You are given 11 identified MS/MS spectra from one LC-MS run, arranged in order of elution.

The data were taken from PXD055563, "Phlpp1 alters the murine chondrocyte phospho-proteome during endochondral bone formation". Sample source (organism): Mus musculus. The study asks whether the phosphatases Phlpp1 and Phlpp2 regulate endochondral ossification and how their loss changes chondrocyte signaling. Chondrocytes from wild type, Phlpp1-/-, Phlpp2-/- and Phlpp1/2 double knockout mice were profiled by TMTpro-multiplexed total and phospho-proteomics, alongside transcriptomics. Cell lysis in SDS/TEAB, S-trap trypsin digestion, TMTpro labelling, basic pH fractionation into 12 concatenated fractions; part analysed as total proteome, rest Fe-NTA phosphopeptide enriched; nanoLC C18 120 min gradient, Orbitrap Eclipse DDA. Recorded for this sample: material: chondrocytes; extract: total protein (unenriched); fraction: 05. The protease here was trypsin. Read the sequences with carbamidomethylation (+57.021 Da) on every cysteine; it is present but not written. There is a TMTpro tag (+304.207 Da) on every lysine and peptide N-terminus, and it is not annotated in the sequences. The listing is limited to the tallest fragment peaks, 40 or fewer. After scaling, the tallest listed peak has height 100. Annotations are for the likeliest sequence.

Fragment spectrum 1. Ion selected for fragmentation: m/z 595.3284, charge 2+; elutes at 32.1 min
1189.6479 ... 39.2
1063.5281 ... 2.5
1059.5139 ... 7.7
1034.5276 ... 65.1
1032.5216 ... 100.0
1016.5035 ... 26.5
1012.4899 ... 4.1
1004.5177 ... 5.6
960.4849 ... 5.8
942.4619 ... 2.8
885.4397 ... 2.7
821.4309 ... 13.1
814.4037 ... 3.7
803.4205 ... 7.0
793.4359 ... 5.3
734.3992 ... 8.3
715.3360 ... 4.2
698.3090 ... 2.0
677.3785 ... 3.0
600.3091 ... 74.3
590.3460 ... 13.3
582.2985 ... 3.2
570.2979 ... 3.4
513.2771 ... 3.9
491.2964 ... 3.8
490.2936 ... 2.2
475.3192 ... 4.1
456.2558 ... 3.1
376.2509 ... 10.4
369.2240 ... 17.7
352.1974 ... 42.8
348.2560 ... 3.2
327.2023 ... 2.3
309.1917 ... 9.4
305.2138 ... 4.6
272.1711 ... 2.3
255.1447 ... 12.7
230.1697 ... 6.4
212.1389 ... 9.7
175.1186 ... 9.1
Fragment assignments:
m/z 175.1186: y1
m/z 272.1711: y2
m/z 369.2240: y3
m/z 456.2558: y4
m/z 513.2771: y5
m/z 600.3091: y6
m/z 715.3360: y7
m/z 814.4037: y8
m/z 376.2509: b1
m/z 475.3192: b2
m/z 590.3460: b3
m/z 677.3785: b4
m/z 734.3992: b5
m/z 821.4309: b6
m/z 255.1447: y2-NH3
m/z 352.1974: y3-NH3
m/z 582.2985: y6-H2O
m/z 698.3090: y7-NH3
m/z 803.4205: b6-H2O
m/z 348.2560: a1
m/z 793.4359: a6
m/z 1189.6479: precursor
m/z 305.2138: tag ion
Potential peptides:
- AVDSGSPPR | 0.99
Organism: Mus musculus

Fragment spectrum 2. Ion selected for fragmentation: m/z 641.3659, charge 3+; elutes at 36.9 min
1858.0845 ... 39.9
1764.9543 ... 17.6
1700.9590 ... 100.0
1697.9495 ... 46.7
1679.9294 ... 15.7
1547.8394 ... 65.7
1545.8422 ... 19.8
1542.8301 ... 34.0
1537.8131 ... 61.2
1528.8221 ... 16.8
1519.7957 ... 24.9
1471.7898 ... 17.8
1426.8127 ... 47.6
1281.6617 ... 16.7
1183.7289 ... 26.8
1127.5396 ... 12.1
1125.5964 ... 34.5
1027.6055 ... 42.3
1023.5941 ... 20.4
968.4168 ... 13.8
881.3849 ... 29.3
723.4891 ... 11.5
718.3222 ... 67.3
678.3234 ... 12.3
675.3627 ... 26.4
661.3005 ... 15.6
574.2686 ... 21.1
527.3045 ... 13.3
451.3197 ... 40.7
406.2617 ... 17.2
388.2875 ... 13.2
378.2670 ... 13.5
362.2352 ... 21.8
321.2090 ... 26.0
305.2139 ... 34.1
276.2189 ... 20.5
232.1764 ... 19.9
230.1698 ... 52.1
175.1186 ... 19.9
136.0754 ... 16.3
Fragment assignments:
m/z 451.3197: y1
m/z 1183.7289: y5
m/z 406.2617: b1
m/z 1471.7898: b8
m/z 675.3627: b4-CH4SO
m/z 378.2670: a1
m/z 305.2139: tag ion
Potential peptides:
- TM[Oxidation]ADGNEKK | 0.90
Organism: Mus musculus

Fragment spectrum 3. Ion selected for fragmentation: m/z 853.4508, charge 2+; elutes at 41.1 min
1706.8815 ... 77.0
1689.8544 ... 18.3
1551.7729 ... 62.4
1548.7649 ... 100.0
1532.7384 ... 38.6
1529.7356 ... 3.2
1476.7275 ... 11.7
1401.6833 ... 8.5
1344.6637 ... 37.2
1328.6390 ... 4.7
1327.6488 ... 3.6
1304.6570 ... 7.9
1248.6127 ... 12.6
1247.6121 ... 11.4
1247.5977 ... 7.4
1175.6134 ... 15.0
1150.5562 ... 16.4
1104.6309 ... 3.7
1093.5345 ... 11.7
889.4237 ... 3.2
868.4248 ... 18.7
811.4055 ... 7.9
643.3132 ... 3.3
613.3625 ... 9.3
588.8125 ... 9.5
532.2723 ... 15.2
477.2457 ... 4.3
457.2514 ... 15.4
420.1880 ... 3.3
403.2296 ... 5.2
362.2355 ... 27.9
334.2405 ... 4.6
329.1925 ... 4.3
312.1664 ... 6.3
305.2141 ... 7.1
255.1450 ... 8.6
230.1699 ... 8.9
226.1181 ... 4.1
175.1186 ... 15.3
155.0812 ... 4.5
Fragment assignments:
m/z 175.1186: y1
m/z 329.1925: y3
m/z 457.2514: y4
m/z 643.3132: y6
m/z 811.4055: y8
m/z 868.4248: y9
m/z 1093.5345: y11
m/z 1150.5562: y12
m/z 1247.6121: y13
m/z 1344.6637: y14
m/z 362.2355: b1
m/z 613.3625: b4
m/z 255.1450: y2-NH3
m/z 312.1664: y3-NH3
m/z 1327.6488: y14-NH3
m/z 334.2405: a1
m/z 226.1181: GPA internal
m/z 477.2457: PPGPQ internal
m/z 305.2141: tag ion
m/z 1248.6127: y13 M+1
Potential peptides:
- GPPGPQGPAGEQGPR | 0.99
Organism: Mus musculus

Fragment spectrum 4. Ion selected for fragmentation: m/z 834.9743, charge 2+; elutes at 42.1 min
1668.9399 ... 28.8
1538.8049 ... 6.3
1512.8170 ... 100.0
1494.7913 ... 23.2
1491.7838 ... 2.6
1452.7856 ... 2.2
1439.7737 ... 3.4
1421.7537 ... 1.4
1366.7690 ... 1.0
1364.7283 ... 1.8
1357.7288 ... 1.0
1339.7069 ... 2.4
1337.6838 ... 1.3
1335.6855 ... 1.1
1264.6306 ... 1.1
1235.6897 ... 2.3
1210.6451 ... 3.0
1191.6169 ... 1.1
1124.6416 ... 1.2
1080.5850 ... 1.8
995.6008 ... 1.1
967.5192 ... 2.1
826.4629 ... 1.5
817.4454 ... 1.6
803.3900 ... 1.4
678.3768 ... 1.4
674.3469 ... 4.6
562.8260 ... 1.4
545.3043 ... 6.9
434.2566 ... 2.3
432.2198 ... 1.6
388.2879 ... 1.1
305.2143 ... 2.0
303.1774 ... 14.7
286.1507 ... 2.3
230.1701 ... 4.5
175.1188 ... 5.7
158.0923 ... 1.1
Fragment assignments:
m/z 175.1188: y1
m/z 303.1774: y2
m/z 432.2198: y3
m/z 545.3043: y4
m/z 674.3469: y5
m/z 803.3900: y6
m/z 1235.6897: y7
m/z 434.2566: b1
m/z 995.6008: b3
m/z 1124.6416: b4
m/z 562.8260: b4²⁺
m/z 1366.7690: b6
m/z 158.0923: y1-NH3
m/z 286.1507: y2-NH3
m/z 826.4629: precursor-NH3²⁺
m/z 1668.9399: precursor
m/z 305.2143: tag ion
Potential peptides:
- EKEELEQR | 0.99
Organism: Mus musculus

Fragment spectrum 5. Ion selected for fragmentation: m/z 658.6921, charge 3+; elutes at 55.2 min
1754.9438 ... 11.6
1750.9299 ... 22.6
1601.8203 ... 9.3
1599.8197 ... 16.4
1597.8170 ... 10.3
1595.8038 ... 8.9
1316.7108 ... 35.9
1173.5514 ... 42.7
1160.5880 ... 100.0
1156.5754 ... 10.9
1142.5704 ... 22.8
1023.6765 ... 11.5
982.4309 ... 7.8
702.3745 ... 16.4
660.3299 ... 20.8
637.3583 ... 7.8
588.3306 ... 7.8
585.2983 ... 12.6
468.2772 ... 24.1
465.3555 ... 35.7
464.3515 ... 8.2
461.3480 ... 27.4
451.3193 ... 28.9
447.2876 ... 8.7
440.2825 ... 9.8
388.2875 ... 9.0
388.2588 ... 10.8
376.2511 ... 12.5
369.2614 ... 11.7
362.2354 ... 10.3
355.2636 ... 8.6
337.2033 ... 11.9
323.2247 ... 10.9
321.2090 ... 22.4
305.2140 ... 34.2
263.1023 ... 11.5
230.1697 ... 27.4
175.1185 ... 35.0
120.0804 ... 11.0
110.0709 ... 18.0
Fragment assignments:
m/z 175.1185: y1
m/z 660.3299: y5
m/z 369.2614: b1²⁺
m/z 1173.5514: y10-CH4SO
m/z 637.3583: precursor-CH4SO³⁺
m/z 120.0804: imm F
m/z 305.2140: tag ion
Potential peptides:
- KPAFM[Oxidation]DEEVQR | 0.90
Organism: Mus musculus

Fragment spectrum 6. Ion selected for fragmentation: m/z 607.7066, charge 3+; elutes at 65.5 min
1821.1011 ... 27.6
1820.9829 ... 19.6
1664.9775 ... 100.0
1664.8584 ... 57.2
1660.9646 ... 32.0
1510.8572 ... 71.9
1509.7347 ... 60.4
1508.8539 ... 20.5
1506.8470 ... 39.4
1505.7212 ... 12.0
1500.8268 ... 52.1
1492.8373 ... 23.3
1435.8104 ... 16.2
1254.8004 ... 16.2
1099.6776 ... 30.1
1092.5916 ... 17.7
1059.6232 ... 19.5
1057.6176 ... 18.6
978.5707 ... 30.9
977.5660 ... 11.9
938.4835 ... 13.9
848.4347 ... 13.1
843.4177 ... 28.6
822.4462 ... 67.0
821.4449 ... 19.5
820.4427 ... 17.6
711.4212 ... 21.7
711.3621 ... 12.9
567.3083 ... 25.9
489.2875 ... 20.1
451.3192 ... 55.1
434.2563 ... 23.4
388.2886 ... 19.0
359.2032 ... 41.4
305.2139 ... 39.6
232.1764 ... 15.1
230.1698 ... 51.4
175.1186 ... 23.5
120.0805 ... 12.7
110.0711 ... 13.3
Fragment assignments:
m/z 451.3192: y1
m/z 1254.8004: y6
m/z 567.3083: b2
m/z 711.3621: b4
m/z 938.4835: b6
m/z 1821.1011: precursor
m/z 120.0805: imm F
m/z 305.2139: tag ion
Potential peptides:
- FDSGLNKK | 0.90
Organism: Mus musculus

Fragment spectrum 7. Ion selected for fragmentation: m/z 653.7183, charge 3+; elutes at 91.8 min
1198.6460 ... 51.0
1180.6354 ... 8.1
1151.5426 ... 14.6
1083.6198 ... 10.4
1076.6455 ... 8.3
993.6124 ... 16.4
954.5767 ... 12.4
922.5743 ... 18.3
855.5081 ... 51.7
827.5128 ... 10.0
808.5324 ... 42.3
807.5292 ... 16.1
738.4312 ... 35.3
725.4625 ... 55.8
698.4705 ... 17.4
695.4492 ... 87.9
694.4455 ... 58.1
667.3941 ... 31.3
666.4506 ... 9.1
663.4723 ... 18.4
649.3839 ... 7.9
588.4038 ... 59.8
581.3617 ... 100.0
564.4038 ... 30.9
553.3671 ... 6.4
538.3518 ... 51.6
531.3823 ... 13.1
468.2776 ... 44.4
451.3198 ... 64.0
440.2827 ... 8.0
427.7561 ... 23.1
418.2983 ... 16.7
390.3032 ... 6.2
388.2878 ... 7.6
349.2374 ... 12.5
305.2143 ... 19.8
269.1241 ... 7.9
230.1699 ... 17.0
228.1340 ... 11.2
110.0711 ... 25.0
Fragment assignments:
m/z 451.3198: y1
m/z 538.3518: y2
m/z 667.3941: y3
m/z 738.4312: y4
m/z 468.2776: b1
m/z 581.3617: b2
m/z 694.4455: b3
m/z 807.5292: b4
m/z 649.3839: y3-H2O
m/z 440.2827: a1
m/z 553.3671: a2
m/z 666.4506: a3
m/z 305.2143: tag ion
Potential peptides:
- YLILNATQAESK | 0.99
Organism: Mus musculus

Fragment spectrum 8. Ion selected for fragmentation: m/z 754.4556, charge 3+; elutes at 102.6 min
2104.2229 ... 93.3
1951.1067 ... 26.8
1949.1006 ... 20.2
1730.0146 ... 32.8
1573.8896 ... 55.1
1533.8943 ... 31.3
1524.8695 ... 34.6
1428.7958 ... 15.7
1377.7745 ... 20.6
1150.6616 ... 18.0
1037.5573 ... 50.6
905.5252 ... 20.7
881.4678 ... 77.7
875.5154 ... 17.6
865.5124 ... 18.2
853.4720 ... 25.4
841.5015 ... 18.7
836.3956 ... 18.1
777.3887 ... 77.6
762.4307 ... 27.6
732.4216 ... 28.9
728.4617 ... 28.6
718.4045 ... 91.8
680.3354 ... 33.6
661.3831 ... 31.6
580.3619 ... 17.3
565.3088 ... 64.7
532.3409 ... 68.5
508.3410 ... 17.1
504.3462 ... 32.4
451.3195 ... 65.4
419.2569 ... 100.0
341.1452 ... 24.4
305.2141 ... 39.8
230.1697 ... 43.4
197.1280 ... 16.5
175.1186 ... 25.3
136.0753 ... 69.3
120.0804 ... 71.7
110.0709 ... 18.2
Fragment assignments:
m/z 451.3195: y1
m/z 580.3619: y2
m/z 905.5252: y5
m/z 1533.8943: y10
m/z 1730.0146: y12
m/z 865.5124: y12²⁺
m/z 419.2569: b1
m/z 532.3409: b2
m/z 728.4617: b4
m/z 841.5015: b12²⁺
m/z 504.3462: a2
m/z 136.0753: imm Y
m/z 305.2141: tag ion
Potential peptides:
- NLPVPVYLRPLDEK | 0.90
Organism: Mus musculus

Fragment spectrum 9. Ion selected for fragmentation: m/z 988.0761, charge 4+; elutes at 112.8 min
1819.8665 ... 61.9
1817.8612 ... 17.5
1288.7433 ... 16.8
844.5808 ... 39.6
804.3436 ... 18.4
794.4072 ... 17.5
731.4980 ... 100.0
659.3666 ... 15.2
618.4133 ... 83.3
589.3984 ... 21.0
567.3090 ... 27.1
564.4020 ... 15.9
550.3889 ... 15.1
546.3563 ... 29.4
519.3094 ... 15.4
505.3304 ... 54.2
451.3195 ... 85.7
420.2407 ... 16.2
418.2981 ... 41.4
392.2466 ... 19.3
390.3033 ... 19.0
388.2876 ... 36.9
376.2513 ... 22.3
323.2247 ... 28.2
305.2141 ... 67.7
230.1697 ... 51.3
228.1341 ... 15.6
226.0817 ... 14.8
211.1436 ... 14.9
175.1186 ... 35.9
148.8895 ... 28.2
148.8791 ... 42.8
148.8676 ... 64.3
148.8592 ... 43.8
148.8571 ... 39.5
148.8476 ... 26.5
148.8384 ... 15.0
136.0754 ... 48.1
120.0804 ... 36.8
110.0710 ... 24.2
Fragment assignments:
m/z 451.3195: y1
m/z 564.4020: y2
m/z 1288.7433: y8
m/z 418.2981: b1
m/z 505.3304: b2
m/z 618.4133: b3
m/z 731.4980: b4
m/z 844.5808: b5
m/z 390.3033: a1
m/z 136.0754: imm Y
m/z 305.2141: tag ion
Potential peptides:
- ISIIINASAPPYTVQNELKPEQIEQLK | 0.90
Organism: Mus musculus

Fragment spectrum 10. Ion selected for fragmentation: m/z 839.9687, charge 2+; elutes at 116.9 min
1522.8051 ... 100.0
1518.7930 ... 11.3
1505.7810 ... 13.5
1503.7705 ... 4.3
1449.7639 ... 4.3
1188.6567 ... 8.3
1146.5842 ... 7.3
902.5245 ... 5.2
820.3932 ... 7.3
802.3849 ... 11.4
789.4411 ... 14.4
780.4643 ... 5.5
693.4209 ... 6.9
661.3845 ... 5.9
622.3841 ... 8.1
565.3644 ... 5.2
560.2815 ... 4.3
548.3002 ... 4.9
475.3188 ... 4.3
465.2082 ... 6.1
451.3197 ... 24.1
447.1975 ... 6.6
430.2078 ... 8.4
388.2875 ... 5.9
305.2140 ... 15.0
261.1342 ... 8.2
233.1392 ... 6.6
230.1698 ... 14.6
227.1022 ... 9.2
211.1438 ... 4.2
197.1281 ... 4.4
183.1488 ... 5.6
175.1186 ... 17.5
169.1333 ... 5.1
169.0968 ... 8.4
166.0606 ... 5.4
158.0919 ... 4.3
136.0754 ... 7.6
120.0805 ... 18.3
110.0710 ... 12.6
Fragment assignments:
m/z 175.1186: y1
m/z 1188.6567: y10
m/z 548.3002: b3
m/z 661.3845: b4
m/z 789.4411: b5
m/z 902.5245: b6
m/z 158.0919: y1-NH3
m/z 305.2140: tag ion
Potential peptides:
- GEGLQLMNLMLR | 0.90
Organism: Mus musculus

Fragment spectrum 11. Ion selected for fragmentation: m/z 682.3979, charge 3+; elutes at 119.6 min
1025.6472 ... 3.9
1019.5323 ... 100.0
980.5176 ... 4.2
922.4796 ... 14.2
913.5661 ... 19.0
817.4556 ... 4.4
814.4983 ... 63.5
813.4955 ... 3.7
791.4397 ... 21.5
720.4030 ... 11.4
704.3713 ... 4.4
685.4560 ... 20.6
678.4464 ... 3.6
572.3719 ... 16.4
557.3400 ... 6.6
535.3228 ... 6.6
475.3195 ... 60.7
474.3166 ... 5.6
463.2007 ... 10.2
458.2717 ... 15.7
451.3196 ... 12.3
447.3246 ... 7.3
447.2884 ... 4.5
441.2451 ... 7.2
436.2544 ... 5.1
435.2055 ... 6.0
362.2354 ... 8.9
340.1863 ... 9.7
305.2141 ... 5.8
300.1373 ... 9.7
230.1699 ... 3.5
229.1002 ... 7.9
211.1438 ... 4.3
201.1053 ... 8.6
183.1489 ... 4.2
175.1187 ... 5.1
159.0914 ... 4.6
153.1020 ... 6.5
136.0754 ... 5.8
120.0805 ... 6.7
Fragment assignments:
m/z 175.1187: y1
m/z 458.2717: y4
m/z 557.3400: y5
m/z 720.4030: y6
m/z 791.4397: y7
m/z 922.4796: y8
m/z 1019.5323: y9
m/z 362.2354: b1
m/z 475.3195: b2
m/z 572.3719: b3
m/z 685.4560: b4
m/z 814.4983: b5
m/z 913.5661: b6
m/z 441.2451: y4-NH3
m/z 447.3246: a2
m/z 183.1489: IP-CO internal
m/z 201.1053: PM-CO internal
m/z 211.1438: IP internal
m/z 229.1002: PM internal
m/z 300.1373: PMA internal
m/z 340.1863: PIE internal
m/z 463.2007: PMAY internal
m/z 136.0754: imm Y
m/z 305.2141: tag ion
Potential peptides:
- GIPIEVIPMAYVPVSR | 0.99
Organism: Mus musculus